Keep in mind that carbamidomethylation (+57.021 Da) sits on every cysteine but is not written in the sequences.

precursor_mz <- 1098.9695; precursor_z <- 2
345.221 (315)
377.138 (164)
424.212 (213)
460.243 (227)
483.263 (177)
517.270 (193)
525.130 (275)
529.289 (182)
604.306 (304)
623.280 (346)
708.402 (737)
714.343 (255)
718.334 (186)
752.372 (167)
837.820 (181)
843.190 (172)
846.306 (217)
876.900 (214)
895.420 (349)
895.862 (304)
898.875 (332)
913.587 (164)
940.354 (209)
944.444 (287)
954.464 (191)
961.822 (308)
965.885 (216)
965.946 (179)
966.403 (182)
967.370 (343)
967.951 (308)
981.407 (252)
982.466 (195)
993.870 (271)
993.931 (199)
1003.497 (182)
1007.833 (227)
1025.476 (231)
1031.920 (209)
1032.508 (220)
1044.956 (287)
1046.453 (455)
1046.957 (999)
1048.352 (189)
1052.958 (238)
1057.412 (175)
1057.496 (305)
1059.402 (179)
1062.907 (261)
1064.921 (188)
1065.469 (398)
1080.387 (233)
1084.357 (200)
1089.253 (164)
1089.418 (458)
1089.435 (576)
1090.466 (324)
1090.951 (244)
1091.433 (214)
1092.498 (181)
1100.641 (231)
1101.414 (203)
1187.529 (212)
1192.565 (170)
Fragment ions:
y3 345.221
y4 460.243
y5 517.270
y6 604.306
y9 981.407
parent-NH3 2+ 1090.466
Best match: IVEWDVANECM[+15.9949]DDSGN[+0.9840]GLR [doubtful, 30%]; or anything else [leaning, 70%]

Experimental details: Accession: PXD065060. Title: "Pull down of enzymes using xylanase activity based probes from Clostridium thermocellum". Organism(s): Acetivibrio thermocellus DSM 2360. Secretome incubated with biotin probe, acetone precipitation, streptavidin magnetic bead capture, on-bead trypsin digestion in TEAB, EvoTip, timsTOF HT LC-MS/MS. Digested with trypsin. Measurements were performed with timsTOF HT as the instrument.